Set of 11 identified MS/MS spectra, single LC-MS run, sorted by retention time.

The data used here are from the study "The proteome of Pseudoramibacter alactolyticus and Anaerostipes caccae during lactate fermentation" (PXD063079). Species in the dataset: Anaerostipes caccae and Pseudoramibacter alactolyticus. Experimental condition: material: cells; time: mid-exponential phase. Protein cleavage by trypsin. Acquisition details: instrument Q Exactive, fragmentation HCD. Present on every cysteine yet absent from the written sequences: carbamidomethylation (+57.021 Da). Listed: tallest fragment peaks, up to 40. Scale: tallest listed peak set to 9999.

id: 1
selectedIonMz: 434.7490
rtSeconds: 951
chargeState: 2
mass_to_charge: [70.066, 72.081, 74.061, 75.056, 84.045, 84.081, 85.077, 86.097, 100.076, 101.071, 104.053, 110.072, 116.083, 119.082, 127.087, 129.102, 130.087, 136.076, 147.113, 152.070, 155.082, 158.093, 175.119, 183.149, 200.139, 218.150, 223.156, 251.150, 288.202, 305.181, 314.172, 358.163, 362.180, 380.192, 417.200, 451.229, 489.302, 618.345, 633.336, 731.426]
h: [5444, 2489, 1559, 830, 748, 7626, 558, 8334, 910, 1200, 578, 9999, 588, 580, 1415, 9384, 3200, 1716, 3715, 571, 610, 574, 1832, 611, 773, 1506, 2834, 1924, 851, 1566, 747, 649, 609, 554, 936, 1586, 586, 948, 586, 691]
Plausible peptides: {"HLEAISAK": "99%"}
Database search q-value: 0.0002
Protein: UDP-N-acetylglucosamine 1-carboxyvinyltransferase (murA, B0MHW6)
Residues: 261-268
Annotated peaks: 147.113 (y1 +K) | 218.150 (y2 +A) | 305.181 (y3 +S) | 489.302 (y5 +AI) | 618.345 (y6 +E) | 731.426 (y7 +L) | 251.150 (b2 +HL) | 380.192 (b3 +E) | 451.229 (b4 +A) | 129.102 (y1-H2O) | 130.087 (y1-NH3) | 200.139 (y2-H2O) | 362.180 (b3-H2O) | 633.336 (b6-H2O) | 223.156 (a2) | 314.172 (int(LEA)) | 84.045 (immonium E-H2O) | 84.081 (immonium K-NH3) | 86.097 (immonium L/I) | 110.072 (immonium H)

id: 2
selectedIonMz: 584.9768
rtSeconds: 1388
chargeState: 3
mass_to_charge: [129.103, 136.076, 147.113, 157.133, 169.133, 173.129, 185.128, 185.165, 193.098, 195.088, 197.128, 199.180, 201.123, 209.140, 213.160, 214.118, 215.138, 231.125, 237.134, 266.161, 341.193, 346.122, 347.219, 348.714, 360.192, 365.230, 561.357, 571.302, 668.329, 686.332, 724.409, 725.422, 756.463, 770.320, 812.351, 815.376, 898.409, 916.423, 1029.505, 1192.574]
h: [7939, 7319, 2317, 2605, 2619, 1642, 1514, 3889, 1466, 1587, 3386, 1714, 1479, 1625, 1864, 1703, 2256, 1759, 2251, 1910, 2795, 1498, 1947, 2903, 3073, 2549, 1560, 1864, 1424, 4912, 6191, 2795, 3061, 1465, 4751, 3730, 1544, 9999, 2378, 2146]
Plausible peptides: {"KHVPVYITEDMVGHK": "99%"}
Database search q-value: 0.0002
Protein: Small ribosomal subunit protein uS19 (rpsS, B0MGU1)
Residues: 56-70
Annotated peaks: 147.113 (y1 +K) | 341.193 (y3 +GH) | 571.302 (y5 +MV) | 686.332 (y6 +D) | 815.376 (y7 +E) | 916.423 (y8 +T) | 1029.505 (y9 +I) | 1192.574 (y10 +Y) | 266.161 (b2 +KH) | 365.230 (b3 +V) | 561.357 (b5 +PV) | 724.409 (b6 +Y) | 129.103 (y1-H2O) | 668.329 (y6-H2O) | 898.409 (y8-H2O) | 347.219 (b3-H2O) | 169.133 (int(VP-CO)) | 195.088 (int(GH)) | 197.128 (int(VP)) | 209.140 (int(HV-CO)) | 215.138 (int(IT)) | 237.134 (int(HV)) | 346.122 (int(TED)) | 360.192 (int(PVY)) | 136.076 (immonium Y)

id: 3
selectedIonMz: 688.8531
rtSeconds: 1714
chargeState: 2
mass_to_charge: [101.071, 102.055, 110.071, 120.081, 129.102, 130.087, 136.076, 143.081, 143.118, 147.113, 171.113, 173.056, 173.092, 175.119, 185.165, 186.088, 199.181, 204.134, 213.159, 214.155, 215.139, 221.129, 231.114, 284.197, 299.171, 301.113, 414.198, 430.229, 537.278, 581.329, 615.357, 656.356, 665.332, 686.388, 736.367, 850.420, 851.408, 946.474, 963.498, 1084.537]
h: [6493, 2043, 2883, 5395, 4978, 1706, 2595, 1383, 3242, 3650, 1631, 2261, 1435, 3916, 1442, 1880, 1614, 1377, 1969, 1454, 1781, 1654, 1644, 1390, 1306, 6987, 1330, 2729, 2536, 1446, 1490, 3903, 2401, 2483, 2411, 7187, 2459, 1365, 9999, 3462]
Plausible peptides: {"GDQILNAQSFQR": "99%"}
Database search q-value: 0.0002
Protein: UDP-N-acetylglucosamine--N-acetylmuramyl-(pentapeptide) pyrophosphoryl-undecaprenol N-acetylglucosamine transferase (murG, B0MH80)
Residues: 287-298
Annotated peaks: 175.119 (y1 +R) | 537.278 (y4 +SFQ) | 665.332 (y5 +Q) | 736.367 (y6 +A) | 850.420 (y7 +N) | 963.498 (y8 +L) | 173.056 (b2 +GD) | 301.113 (b3 +Q) | 414.198 (b4 +I) | 946.474 (y8-NH3) | 186.088 (int(NA)) | 299.171 (int(LNA)) | 101.071 (immonium Q) | 120.081 (immonium F)

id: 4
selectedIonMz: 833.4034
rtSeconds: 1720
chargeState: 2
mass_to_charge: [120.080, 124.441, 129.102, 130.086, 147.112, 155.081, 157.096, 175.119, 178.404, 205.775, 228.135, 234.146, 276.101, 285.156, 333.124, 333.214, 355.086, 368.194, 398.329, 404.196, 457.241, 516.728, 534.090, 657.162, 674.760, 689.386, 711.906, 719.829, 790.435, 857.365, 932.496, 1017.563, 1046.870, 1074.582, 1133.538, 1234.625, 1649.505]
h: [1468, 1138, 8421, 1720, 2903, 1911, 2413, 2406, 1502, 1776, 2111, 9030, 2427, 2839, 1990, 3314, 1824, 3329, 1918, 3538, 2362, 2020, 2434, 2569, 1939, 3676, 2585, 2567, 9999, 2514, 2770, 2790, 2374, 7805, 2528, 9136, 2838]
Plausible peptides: {"GVAGM(ox)CGNITNELVSK": "99%"}
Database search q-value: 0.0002
Protein: Alkaline shock protein 23 (ANACAC_01716, B0MDS3)
Residues: 39-54
Annotated peaks: 147.112 (y1 +K) | 234.146 (y2 +S) | 333.214 (y3 +V) | 689.386 (y6 +NEL) | 790.435 (y7 +T) | 1017.563 (y9 +NI) | 1074.582 (y10 +G) | 1234.625 (y11 +C) | 157.096 (b2 +GV) | 228.135 (b3 +A) | 285.156 (b4 +G) | 130.086 (y1-NH3) | 368.194 (b5-CH4SO) | 129.102 (a2) | 276.101 (int(AGM(ox)))

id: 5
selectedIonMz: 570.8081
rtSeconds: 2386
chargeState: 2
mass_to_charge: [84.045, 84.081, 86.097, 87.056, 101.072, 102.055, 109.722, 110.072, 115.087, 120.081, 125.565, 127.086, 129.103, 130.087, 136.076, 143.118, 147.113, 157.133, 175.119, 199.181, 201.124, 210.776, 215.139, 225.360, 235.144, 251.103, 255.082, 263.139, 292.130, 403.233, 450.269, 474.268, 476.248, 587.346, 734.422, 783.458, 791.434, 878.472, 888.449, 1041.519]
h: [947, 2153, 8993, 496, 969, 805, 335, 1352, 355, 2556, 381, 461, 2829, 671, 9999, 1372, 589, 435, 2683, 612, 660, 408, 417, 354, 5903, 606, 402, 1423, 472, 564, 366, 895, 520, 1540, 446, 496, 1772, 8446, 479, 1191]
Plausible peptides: {"VYSGFLALDR": "99%"}
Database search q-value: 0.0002
Protein: ABC transporter, ATP-binding protein (ANACAC_00926, B0MBY3)
Residues: 18-27
Annotated peaks: 175.119 (y1 +R) | 403.233 (y3 +LD) | 474.268 (y4 +A) | 587.346 (y5 +L) | 734.422 (y6 +F) | 791.434 (y7 +G) | 878.472 (y8 +S) | 1041.519 (y9 +Y) | 263.139 (b2 +VY) | 235.144 (a2) | 251.103 (int(YS)) | 292.130 (int(SGF)) | 86.097 (immonium L/I) | 120.081 (immonium F) | 136.076 (immonium Y)

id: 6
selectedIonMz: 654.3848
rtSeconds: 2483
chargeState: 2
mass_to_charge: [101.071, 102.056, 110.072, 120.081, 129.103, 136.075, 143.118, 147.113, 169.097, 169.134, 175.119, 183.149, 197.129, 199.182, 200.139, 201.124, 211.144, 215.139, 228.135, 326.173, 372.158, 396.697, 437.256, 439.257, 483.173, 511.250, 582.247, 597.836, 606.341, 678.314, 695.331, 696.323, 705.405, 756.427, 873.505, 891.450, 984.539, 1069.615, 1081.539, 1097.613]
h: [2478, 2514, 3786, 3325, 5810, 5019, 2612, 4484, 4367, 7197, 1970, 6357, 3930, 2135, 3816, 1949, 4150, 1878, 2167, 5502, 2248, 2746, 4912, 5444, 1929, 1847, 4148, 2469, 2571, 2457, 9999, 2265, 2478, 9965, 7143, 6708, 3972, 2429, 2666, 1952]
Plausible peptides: {"LPIDIPQGVEVK": "99%"}
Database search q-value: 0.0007
Protein: Large ribosomal subunit protein uL6 (rplF, B0MGV2)
Residues: 7-18
Annotated peaks: 147.113 (y1 +K) | 756.427 (y7) | 984.539 (y9 +DI) | 1097.613 (y10 +I) | 597.836 (y11++ +P) | 211.144 (b2 +LP) | 439.257 (b4 +ID) | 129.103 (y1-H2O) | 183.149 (a2) | 326.173 (int(PID)) | 511.250 (int(PQGVE)) | 101.071 (immonium Q) | 102.056 (immonium E)

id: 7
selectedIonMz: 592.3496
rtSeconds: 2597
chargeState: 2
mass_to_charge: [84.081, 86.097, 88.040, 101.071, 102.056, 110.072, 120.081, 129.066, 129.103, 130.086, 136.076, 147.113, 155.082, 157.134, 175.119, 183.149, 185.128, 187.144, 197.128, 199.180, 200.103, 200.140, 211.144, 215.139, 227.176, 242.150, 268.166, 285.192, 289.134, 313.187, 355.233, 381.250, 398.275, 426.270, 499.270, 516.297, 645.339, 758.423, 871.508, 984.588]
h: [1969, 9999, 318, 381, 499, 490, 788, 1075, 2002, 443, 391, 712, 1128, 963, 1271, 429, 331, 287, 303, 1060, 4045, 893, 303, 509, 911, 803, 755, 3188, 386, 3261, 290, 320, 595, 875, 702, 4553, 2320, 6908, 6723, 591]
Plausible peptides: {"AGAIILEPIMR": "99%"}
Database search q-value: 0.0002
Protein: Elongation factor G (fusA, B0MHE9)
Residues: 593-603
Annotated peaks: 175.119 (y1 +R) | 516.297 (y4 +PIM) | 645.339 (y5 +E) | 758.423 (y6 +L) | 871.508 (y7 +I) | 984.588 (y8 +I) | 129.066 (b2 +AG) | 200.103 (b3 +A) | 313.187 (b4 +I) | 426.270 (b5 +I) | 289.134 (y2-NH3) | 499.270 (y4-NH3) | 101.071 (a2) | 285.192 (a4) | 398.275 (a5) | 157.134 (int(AI-CO)) | 183.149 (int(PI-CO)) | 185.128 (int(AI)) | 199.180 (int(II-CO)) | 211.144 (int(PI)) | 227.176 (int(II)) | 242.150 (int(GAI)) | 355.233 (int(GAII)) | 86.097 (immonium L/I) | 102.056 (immonium E)

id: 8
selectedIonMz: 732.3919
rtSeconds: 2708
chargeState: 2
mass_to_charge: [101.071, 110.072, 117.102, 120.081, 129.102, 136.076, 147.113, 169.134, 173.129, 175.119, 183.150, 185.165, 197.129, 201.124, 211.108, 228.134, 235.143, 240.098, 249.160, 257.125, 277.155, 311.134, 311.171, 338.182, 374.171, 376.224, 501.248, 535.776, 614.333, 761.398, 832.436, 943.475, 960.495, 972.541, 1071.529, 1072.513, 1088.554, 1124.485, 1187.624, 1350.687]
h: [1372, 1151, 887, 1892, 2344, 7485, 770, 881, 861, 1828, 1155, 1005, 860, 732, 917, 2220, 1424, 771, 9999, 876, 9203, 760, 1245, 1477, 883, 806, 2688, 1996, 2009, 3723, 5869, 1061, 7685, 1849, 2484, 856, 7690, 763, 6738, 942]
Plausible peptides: {"IYVQQAFLYYR": "99%"}
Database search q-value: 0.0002
Protein: Uncharacterized protein (ANACAC_02887, B0MHC5)
Residues: 125-135
Annotated peaks: 175.119 (y1 +R) | 338.182 (y2 +Y) | 501.248 (y3 +Y) | 614.333 (y4 +L) | 761.398 (y5 +F) | 832.436 (y6 +A) | 960.495 (y7 +Q) | 1088.554 (y8 +Q) | 1187.624 (y9 +V) | 1350.687 (y10 +Y) | 277.155 (b2 +IY) | 376.224 (b3 +V) | 943.475 (y7-NH3) | 1071.529 (y8-NH3) | 249.160 (a2) | 228.134 (int(VQ)) | 257.125 (int(QQ)) | 101.071 (immonium Q) | 120.081 (immonium F) | 136.076 (immonium Y)

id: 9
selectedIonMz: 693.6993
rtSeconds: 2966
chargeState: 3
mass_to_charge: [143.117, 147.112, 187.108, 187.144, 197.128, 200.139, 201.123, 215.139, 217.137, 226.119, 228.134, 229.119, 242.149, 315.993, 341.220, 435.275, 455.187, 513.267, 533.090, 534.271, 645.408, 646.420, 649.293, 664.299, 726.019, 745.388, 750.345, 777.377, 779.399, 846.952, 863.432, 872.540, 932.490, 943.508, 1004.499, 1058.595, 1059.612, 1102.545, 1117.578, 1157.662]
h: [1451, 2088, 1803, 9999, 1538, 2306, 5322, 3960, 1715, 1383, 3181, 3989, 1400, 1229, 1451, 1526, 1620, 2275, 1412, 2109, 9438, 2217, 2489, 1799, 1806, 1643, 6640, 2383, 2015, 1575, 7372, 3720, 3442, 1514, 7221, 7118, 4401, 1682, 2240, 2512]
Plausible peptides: {"NLLKDYGAELVLTDGAAGMK": "90%"}
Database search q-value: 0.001
Protein: Cysteine synthase (cysK, E6MGQ2)
Residues: 107-126
Annotated peaks: 147.112 (y1 +K) | 534.271 (y6) | 649.293 (y7 +D) | 750.345 (y8 +T) | 863.432 (y9 +L) | 228.134 (b2 +NL) | 341.220 (b3 +L) | 1004.499 (b9) | 1117.578 (b10 +L) | 200.139 (a2)
Further peaks fit a co-eluting peptide: EVVGENIPIFLR [z=2] - 229.119 (b2) | 645.408 (y5) | 872.540 (y7) | 1058.595 (y9) | 1157.662 (y10)

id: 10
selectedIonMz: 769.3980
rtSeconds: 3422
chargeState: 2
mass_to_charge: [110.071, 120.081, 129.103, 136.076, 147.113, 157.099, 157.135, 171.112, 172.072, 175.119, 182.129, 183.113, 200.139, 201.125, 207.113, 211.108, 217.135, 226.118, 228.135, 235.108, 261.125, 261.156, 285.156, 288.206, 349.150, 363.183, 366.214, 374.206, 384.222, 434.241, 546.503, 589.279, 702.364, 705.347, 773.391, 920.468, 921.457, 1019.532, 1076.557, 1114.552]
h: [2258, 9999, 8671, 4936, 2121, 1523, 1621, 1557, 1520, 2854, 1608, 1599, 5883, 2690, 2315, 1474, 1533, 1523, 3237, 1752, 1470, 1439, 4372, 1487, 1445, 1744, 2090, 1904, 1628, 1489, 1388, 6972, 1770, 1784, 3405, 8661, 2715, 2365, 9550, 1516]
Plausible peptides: {"SFGGIGVFAIPEMGR": "99%"}
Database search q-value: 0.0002
Protein: L-fucose isomerase C-terminal domain-containing protein (ANACAC_02791, B0MGS2)
Residues: 420-434
Annotated peaks: 175.119 (y1 +R) | 363.183 (y3 +MG) | 589.279 (y5 +PE) | 702.364 (y6 +I) | 773.391 (y7 +A) | 920.468 (y8 +F) | 1019.532 (y9 +V) | 1076.557 (y10 +G) | 235.108 (b2 +SF) | 349.150 (b4 +GG) | 207.113 (a2) | 129.103 (int(GV-CO)) | 157.099 (int(GV)) | 171.112 (int(GI)) | 228.135 (int(GGI)) | 285.156 (int(GGIG)) | 120.081 (immonium F)

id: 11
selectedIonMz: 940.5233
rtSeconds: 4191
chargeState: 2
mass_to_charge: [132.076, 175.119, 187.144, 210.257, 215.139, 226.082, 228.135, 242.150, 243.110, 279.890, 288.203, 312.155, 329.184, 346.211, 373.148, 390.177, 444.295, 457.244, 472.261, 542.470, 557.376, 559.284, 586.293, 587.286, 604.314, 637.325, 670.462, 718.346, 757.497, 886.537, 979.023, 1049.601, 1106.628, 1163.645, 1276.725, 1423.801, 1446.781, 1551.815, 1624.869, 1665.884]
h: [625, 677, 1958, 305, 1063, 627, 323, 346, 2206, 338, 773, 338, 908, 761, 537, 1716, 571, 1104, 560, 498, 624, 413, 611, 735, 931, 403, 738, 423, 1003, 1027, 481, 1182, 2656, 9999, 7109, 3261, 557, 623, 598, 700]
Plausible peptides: {"TINQFLGGYESLLGVIR": "99%"}
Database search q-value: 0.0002
Protein: Transaldolase (ANACAC_00433, B0MA59)
Residues: 340-356
Annotated peaks: 175.119 (y1 +R) | 288.203 (y2 +I) | 444.295 (y4 +GV) | 557.376 (y5 +L) | 670.462 (y6 +L) | 757.497 (y7 +S) | 886.537 (y8 +E) | 1049.601 (y9 +Y) | 1106.628 (y10 +G) | 1163.645 (y11 +G) | 1276.725 (y12 +L) | 1423.801 (y13 +F) | 1665.884 (y15 +NQ) | 215.139 (b2 +TI) | 329.184 (b3 +N) | 457.244 (b4 +Q) | 604.314 (b5 +F) | 312.155 (b3-NH3) | 586.293 (b5-H2O) | 587.286 (b5-NH3) | 187.144 (a2) | 228.135 (int(IN)) | 243.110 (int(NQ)) | 390.177 (int(NQF))